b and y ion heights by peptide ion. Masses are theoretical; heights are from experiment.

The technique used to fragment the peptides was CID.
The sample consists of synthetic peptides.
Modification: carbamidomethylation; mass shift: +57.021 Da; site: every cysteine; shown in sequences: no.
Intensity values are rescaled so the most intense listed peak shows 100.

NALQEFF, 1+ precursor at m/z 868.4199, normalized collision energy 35
299.171 | 5 "b(3)"
313.155 | 1 "y(2)"
427.230 | 7 "b(4)"
442.197 | 1 "y(3)"
556.273 | 37 "b(5)"
570.256 | 12 "y(4)"
683.340 | 9 "y(5)"
703.341 | 100 "b(6)"
754.377 | 2 "y(6)"

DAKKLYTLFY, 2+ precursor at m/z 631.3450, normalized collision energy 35
182.081 | 7 "y(1)"
187.071 | 4 "b(2)"
278.676 | 1 "b(5)(2+)"
315.166 | 2 "b(3)"
329.150 | 58 "y(2)"
360.208 | 5 "b(6)(2+)"
410.732 | 1 "b(7)(2+)"
442.234 | 3 "y(3)"
443.261 | 11 "b(4)"
467.274 | 4 "b(8)(2+)"
474.265 | 3 "y(7)(2+)"
538.313 | 20 "y(8)(2+)"
540.808 | 100 "b(9)(2+)"
543.281 | 7 "y(4)"
556.345 | 16 "b(5)"
573.832 | 74 "y(9)(2+)"
706.345 | 7 "y(5)"
719.409 | 24 "b(6)"
819.429 | 5 "y(6)"
820.456 | 10 "b(7)"
933.540 | 51 "b(8)"
947.524 | 10 "y(7)"
1075.619 | 2 "y(8)"
1080.609 | 8 "b(9)"

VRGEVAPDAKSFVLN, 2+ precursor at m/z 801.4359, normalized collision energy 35
256.177 | 2 "b(2)"
313.198 | 1 "b(3)"
345.213 | 1 "y(3)"
412.717 | 3 "b(8)(2+)"
442.241 | 12 "b(4)"
447.240 | 4 "y(8)(2+)"
495.766 | 1 "y(9)(2+)"
512.283 | 5 "b(10)(2+)"
541.309 | 34 "b(5)"
555.799 | 7 "b(11)(2+)"
579.314 | 2 "y(5)"
612.346 | 100 "b(6)"
629.333 | 10 "b(12)(2+)"
678.867 | 22 "b(13)(2+)"
707.409 | 7 "y(6)"
709.399 | 5 "b(7)"
735.409 | 47 "b(14)(2+)"
751.902 | 3 "y(14)(2+)"
778.446 | 33 "y(7)"
824.426 | 56 "b(8)"
895.463 | 38 "b(9)"
990.525 | 14 "y(9)"
1023.558 | 31 "b(10)"
1061.563 | 5 "y(10)"
1110.590 | 5 "b(11)"
1160.631 | 2 "y(11)"
1257.659 | 5 "b(12)"
1346.695 | 3 "y(13)"
1356.727 | 2 "b(13)"

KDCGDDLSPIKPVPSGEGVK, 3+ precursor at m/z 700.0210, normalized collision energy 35
244.129 | 2 "b(2)"
303.203 | 4 "y(3)"
435.240 | 2 "y(9)(2+)"
494.706 | 1 "b(9)(2+)"
499.287 | 6 "y(10)(2+)"
555.830 | 2 "y(11)(2+)"
576.299 | 5 "y(6)"
604.356 | 15 "y(12)(2+)"
647.872 | 5 "y(13)(2+)"
663.822 | 4 "b(12)(2+)"
673.352 | 31 "y(7)"
691.235 | 22 "b(6)"
704.414 | 1 "y(14)(2+)"
713.356 | 1 "b(13)(2+)"
761.927 | 8 "y(15)(2+)"
772.420 | 4 "y(8)"
804.319 | 4 "b(7)"
805.398 | 2 "b(15)(2+)"
819.441 | 1 "y(16)(2+)"
833.909 | 1 "b(16)(2+)"
847.952 | 6 "y(17)(2+)"
869.473 | 100 "y(9)"
891.351 | 18 "b(8)"
898.430 | 4 "b(17)(2+)"
926.941 | 4 "b(18)(2+)"
927.967 | 12 "y(18)(2+)"
976.475 | 11 "b(19)(2+)"
985.480 | 53 "y(19)(2+)"
988.404 | 1 "b(9)"
997.568 | 8 "y(10)"
1101.488 | 34 "b(10)"
1110.652 | 1 "y(11)"
1207.704 | 3 "y(12)"
1229.583 | 5 "b(11)"

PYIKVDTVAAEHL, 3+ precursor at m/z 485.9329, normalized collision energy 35
199.605 | 2 "y(3)(2+)"
235.124 | 1 "y(4)(2+)"
261.123 | 12 "b(2)"
269.161 | 9 "y(2)"
270.642 | 8 "y(5)(2+)"
301.189 | 1 "b(5)(2+)"
320.177 | 4 "y(6)(2+)"
358.703 | 32 "b(6)(2+)"
374.207 | 7 "b(3)"
398.203 | 8 "y(3)"
409.226 | 14 "b(7)(2+)"
428.214 | 6 "y(8)(2+)"
458.761 | 29 "b(8)(2+)"
469.241 | 29 "y(4)"
477.748 | 13 "y(9)(2+)"
494.279 | 3 "b(9)(2+)"
502.302 | 4 "b(4)"
529.798 | 4 "b(10)(2+)"
540.278 | 100 "y(5)"
541.796 | 7 "y(10)(2+)"
594.319 | 8 "b(11)(2+)"
598.338 | 55 "y(11)(2+)"
601.371 | 5 "b(5)"
639.346 | 9 "y(6)"
662.848 | 31 "b(12)(2+)"
679.869 | 48 "y(12)(2+)"
716.398 | 10 "b(6)"
740.394 | 13 "y(7)"
817.445 | 10 "b(7)"
855.421 | 3 "y(8)"
916.514 | 5 "b(8)"
954.489 | 5 "y(9)"

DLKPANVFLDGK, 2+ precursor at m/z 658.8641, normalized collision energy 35
204.134 | 2 "y(2)"
339.695 | 2 "y(6)(2+)"
357.213 | 1 "b(3)"
480.761 | 2 "y(9)(2+)"
544.809 | 29 "y(10)(2+)"
579.314 | 3 "y(5)"
601.351 | 23 "y(11)(2+)"
738.414 | 1 "b(7)"
792.425 | 1 "y(7)"
863.462 | 1 "y(8)"
885.483 | 2 "b(8)"
960.515 | 100 "y(9)"
998.567 | 2 "b(9)"
1088.610 | 2 "y(10)"
1113.594 | 8 "b(10)"

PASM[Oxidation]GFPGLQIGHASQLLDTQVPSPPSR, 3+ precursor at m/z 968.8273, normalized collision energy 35
403.165 | 1 "b(4)"
456.257 | 13 "y(4)"
543.289 | 6 "y(5)"
607.254 | 12 "b(6)"
640.341 | 100 "y(6)"
655.359 | 6 "y(12)(2+)"
690.840 | 8 "b(14)(2+)"
704.307 | 2 "b(7)"
734.356 | 4 "b(15)(2+)"
739.410 | 19 "y(7)"
761.329 | 2 "b(8)"
798.423 | 7 "y(15)(2+)"
854.927 | 13 "b(17)(2+)"
866.952 | 2 "y(16)(2+)"
867.468 | 12 "y(8)"
874.413 | 3 "b(9)"
895.463 | 6 "y(17)(2+)"
911.469 | 17 "b(18)(2+)"
952.005 | 4 "y(18)(2+)"
1002.471 | 4 "b(10)"
1016.035 | 2 "y(19)(2+)"
1019.507 | 3 "b(20)(2+)"
1072.577 | 1 "y(20)(2+)"
1083.543 | 43 "y(10)"
1101.087 | 12 "y(21)(2+)"
1115.555 | 7 "b(11)"
1133.070 | 72 "b(22)(2+)"
1149.614 | 70 "y(22)(2+)"
1172.577 | 3 "b(12)"
1181.597 | 2 "b(23)(2+)"
1196.627 | 14 "y(11)"
1223.148 | 2 "y(23)(2+)"
1225.113 | 7 "b(24)(2+)"
1251.659 | 12 "y(24)(2+)"
1309.711 | 10 "y(12)"
1325.176 | 5 "y(25)(2+)"
1365.681 | 2 "b(27)(2+)"
1368.692 | 8 "y(26)(2+)"
1404.211 | 1 "y(27)(2+)"
1437.770 | 2 "y(13)"
1524.802 | 6 "y(14)"
1595.763 | 4 "b(16)"

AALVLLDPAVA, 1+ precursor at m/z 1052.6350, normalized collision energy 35
355.234 | 2 "b(4)"
357.213 | 2 "y(4)"
468.318 | 5 "b(5)"
581.402 | 9 "b(6)"
585.324 | 1 "y(6)"
696.429 | 31 "b(7)"
698.408 | 2 "y(7)"
797.477 | 1 "y(8)"
864.519 | 13 "b(9)"
963.587 | 100 "b(10)"

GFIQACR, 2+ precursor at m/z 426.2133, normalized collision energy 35
175.119 | 4 "y(1)"
205.097 | 11 "b(2)"
318.181 | 20 "b(3)"
324.168 | 50 "y(5)(2+)"
335.150 | 10 "y(2)"
397.703 | 100 "y(6)(2+)"
406.187 | 26 "y(3)"
446.240 | 6 "b(4)"
517.277 | 6 "b(5)"
534.245 | 43 "y(4)"
647.329 | 19 "y(5)"
677.308 | 5 "b(6)"
794.398 | 3 "y(6)"

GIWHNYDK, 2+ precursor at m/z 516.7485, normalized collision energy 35
171.113 | 5 "b(2)"
262.140 | 3 "y(2)"
270.127 | 1 "y(4)(2+)"
304.651 | 2 "b(5)(2+)"
338.656 | 2 "y(5)(2+)"
357.192 | 4 "b(3)"
386.182 | 2 "b(6)(2+)"
425.203 | 6 "y(3)"
431.696 | 100 "y(6)(2+)"
443.696 | 4 "b(7)(2+)"
488.238 | 14 "y(7)(2+)"
494.251 | 24 "b(4)"
539.246 | 19 "y(4)"
608.294 | 4 "b(5)"
676.305 | 36 "y(5)"
771.357 | 5 "b(6)"
862.384 | 42 "y(6)"
886.384 | 26 "b(7)"

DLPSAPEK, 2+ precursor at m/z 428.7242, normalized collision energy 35
229.118 | 37 "b(2)"
314.669 | 47 "y(6)(2+)"
371.211 | 2 "y(7)(2+)"
373.208 | 1 "y(3)"
628.330 | 100 "y(6)"